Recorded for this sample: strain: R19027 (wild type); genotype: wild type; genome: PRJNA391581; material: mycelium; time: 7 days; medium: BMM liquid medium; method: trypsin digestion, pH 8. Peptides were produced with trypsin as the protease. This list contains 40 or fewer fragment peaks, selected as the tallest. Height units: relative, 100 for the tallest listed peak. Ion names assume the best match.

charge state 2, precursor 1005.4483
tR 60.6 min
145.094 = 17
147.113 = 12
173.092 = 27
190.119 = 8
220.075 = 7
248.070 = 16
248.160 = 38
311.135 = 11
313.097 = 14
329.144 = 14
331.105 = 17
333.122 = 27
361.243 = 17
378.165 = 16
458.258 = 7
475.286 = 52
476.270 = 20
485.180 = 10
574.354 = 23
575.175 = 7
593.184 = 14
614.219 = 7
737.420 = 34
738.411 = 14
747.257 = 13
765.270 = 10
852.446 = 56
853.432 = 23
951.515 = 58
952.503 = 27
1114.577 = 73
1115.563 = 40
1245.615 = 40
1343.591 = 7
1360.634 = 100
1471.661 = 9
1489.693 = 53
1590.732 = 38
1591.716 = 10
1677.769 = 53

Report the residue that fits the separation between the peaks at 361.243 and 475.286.
Measured gap 114.043 versus residue mass 114.043: a match to asparagine (N).

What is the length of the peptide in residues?
The peptide is 17 residues long.

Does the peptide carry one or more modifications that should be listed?
Yes. The peptide carries the following: carbamidomethylation on C3 and deamidation on N7.

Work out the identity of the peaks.
ion	m/z
y1	147.113
y2	248.160
y3	361.243
y4	475.286
y5	574.354
y6	737.420
y7	852.446
y8	951.515
y9	1114.577
y10	1245.615
y11	1360.634
y12	1489.693
y13	1590.732
y14	1677.769
b2	173.092
b3	333.122
b7	765.270
y4-NH3	458.258
y12-H2O	1471.661
b7-H2O	747.257
internal C(+57.02)S-CO	220.075
internal C(+57.02)S	248.070
internal YVD	378.165

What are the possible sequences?
TAC(+57.02)STEN(+0.98)MYVDYVNITK (prob. 99%)

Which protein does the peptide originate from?
Pyruvate kinase (SMACR_04927, A0A8S8ZME6), residues 132 to 148.

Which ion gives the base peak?
Peak at m/z 1360.634, assigned y11: the last 11 residues (NMYVDYVNITK), charge 1+.

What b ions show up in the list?
b2, b3 and b7.